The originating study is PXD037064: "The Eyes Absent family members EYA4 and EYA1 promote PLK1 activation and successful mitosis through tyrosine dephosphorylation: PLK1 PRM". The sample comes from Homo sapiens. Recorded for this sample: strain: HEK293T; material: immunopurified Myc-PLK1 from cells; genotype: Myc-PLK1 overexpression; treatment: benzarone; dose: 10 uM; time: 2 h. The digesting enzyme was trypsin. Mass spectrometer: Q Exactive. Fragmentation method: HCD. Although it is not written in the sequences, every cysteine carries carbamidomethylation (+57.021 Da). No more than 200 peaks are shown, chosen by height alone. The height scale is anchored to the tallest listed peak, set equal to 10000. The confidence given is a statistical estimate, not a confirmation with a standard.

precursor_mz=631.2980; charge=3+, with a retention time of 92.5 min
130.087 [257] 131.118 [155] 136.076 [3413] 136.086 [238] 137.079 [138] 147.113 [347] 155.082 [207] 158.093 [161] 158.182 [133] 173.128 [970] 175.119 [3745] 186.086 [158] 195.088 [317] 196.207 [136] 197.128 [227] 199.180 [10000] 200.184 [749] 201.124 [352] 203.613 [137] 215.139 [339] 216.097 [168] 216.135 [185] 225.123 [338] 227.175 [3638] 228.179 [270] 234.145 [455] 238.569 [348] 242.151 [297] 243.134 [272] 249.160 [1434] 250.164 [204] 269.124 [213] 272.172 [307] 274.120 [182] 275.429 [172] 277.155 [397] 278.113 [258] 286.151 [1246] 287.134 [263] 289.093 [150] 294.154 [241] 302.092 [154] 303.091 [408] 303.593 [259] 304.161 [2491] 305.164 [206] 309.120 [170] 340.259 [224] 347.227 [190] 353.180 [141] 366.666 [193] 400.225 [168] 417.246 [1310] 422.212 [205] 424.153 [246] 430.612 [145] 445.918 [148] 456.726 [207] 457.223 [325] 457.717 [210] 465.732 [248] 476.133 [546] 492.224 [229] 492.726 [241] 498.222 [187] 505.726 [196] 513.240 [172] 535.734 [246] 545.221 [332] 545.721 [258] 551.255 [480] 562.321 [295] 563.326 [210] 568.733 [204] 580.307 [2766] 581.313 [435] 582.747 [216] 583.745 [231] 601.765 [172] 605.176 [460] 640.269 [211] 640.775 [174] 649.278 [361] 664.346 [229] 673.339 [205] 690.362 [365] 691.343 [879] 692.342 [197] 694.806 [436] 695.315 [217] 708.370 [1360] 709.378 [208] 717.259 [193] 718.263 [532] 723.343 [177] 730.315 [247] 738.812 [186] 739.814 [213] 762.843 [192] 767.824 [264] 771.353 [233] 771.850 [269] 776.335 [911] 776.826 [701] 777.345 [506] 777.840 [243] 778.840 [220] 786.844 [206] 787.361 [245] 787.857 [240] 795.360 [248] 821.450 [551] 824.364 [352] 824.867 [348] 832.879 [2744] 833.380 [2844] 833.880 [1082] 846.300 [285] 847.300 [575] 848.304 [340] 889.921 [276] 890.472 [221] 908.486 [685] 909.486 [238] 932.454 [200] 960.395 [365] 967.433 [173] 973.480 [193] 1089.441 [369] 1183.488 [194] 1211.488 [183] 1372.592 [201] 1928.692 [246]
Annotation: 492.224 = y10²⁺, 186.086 = b2, 287.134 = b3, 513.240 = b5, 545.221 = y6-NH3, 771.353 = y8-H2O, 269.124 = b3-H2O, 158.093 = a2, 492.726 = y10²⁺+i
First choice: QGTEPGGPKGGHLNGGNSDL, less likely
Neutral mass: 1890.872 Da